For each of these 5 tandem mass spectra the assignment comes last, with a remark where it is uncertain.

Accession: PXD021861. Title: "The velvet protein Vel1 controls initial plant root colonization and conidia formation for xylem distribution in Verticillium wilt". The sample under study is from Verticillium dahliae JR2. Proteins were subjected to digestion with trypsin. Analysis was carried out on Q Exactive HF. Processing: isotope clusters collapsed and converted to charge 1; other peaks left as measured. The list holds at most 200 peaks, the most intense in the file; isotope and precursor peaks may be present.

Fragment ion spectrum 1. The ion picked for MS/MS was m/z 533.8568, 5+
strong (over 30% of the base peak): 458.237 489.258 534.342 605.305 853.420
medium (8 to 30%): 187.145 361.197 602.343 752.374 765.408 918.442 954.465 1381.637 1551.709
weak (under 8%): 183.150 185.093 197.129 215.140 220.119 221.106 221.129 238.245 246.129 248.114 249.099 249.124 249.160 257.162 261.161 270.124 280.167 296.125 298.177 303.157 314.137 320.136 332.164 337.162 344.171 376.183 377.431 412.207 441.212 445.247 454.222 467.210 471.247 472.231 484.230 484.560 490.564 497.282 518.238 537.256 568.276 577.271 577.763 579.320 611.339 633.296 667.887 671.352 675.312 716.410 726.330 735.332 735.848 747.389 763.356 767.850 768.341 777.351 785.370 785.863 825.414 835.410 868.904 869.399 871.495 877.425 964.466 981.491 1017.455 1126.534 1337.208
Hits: {"QHAFAHIDNHLDSTPSEYIQWR": "strong, 90%"}
Bonds covered: 8 of 21
Stretches of unproven order: Q1-A3, A5-L11, D12-P15, S16-E17, W21-R22
Peak assignments:
  248.114 b2-H2O+
  249.099 b2-NH3+
  296.125 internal PSE-H2O
  314.137 internal PSE
  320.136 b3-NH3+
  337.162 b3+
  344.171 y2-NH3+
  361.197 y2+
  467.210 b4-NH3+
  471.247 y3-H2O+
  472.231 y3-NH3+
  484.230 b4+
  489.258 y3+
  537.256 b5-H2O+
  577.271 b10-H2O++
  577.763 b10-NH3++
  602.343 y4+
  726.330 b19+++
  735.332 b13-NH3++
  765.408 y5+
  785.370 b14-H2O++
  785.863 b14-NH3++
  877.425 y6-NH3+
  964.466 y7-NH3+
  981.491 y7+
  1017.455 b9-NH3+
  1381.637 y11+

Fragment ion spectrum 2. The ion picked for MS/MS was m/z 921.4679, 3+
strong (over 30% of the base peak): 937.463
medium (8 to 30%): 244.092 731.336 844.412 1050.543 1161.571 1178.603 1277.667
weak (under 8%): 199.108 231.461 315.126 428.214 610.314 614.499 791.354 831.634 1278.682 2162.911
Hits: {"DVPTFGDAAAIADQIVQLPTEYSNVK": "weak, 60%"}
Peak assignments:
  199.108 internal PT
  244.092 internal DQ
  315.126 internal ADQ
  428.214 internal IADQ
  610.314 y5+
  937.463 y8+
  1050.543 y9+
  1161.571 y10-NH3+
  1178.603 y10+
  1277.667 y11+

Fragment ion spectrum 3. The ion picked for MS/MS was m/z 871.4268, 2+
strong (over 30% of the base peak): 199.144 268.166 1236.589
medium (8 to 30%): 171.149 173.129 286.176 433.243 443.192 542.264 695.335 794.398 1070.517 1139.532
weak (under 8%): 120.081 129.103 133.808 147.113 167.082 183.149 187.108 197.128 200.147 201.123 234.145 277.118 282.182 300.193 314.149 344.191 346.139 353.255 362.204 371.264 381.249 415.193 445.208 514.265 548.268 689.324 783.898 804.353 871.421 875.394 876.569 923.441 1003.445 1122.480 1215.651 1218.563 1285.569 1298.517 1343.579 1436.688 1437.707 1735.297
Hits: unknown

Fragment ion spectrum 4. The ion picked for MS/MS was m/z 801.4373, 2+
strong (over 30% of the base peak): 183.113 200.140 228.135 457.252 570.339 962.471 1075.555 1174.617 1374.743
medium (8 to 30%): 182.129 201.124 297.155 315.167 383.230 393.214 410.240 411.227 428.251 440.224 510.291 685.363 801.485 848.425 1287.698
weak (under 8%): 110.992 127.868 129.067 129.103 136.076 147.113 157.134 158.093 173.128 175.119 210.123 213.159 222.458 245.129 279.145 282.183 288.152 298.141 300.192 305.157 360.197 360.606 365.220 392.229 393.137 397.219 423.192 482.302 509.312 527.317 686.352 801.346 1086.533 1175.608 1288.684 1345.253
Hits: unassigned

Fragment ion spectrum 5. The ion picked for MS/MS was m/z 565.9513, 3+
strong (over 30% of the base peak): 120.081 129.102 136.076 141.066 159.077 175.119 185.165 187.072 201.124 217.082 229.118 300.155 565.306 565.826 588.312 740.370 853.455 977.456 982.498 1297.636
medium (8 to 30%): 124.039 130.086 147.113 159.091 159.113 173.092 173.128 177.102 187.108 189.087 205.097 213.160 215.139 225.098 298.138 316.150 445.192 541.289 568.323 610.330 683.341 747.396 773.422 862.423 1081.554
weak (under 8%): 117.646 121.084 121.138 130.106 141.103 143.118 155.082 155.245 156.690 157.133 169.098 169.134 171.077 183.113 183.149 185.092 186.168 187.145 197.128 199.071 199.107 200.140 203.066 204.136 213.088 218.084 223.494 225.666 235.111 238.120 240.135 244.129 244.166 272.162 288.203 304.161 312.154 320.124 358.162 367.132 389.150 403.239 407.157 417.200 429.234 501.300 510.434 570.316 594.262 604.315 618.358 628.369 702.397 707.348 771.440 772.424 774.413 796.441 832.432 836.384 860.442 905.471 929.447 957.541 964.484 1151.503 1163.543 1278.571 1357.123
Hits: none found